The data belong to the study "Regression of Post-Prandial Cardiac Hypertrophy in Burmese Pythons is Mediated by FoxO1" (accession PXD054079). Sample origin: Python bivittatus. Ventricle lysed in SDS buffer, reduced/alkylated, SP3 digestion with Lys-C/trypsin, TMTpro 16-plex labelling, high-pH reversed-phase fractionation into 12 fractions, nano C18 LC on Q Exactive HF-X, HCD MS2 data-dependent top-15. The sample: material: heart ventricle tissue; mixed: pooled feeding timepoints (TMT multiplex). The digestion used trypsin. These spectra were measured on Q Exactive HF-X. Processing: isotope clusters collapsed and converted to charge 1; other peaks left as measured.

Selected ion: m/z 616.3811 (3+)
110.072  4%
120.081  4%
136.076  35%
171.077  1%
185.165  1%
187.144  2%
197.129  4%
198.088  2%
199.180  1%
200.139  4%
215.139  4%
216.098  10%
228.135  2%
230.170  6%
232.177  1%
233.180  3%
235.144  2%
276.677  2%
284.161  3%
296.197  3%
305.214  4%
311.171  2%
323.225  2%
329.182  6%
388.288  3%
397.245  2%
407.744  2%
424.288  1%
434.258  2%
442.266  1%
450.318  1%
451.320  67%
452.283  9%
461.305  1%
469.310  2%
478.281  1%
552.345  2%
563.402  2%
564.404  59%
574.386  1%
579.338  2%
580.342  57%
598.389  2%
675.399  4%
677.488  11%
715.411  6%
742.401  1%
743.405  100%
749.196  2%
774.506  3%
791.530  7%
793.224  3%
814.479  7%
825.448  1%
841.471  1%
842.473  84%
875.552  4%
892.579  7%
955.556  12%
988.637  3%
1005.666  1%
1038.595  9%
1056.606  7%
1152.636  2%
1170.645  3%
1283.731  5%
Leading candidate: [TMTpro]-FQYVITNLLK[TMTpro]
Est. probability: 0.99
Calculated mass: 1846.1214 Da
Share of listed intensity explained: 90%
Precursor neutral mass: 1846.121 Da
Order taken from the database: none
Assignments:
mz,ion
743.405,b3
842.473,b4
451.320,y1
564.404,y2
580.342,b2
136.076,immonium Y
955.556,b5
677.488,y3
216.098,internal TN
452.283,b1
1038.595,b6-H2O
1056.606,b6
892.579,y5
791.530,y4
814.479,a4
715.411,a3
329.182,internal ITN
1283.731,b8
305.214,whole tag
215.139,internal IT
197.129,internal IT-H2O
200.139,internal NL-CO
120.081,immonium F
875.552,y5-NH3
988.637,y6-NH3
774.506,y4-NH3
1170.645,b7
1152.636,b7-H2O
228.135,internal NL
311.171,internal ITN-H2O
198.088,internal TN-H2O
187.144,internal IT-CO
552.345,a2
442.266,internal ITNL
1005.666,y6
424.288,a1
825.448,b4-NH3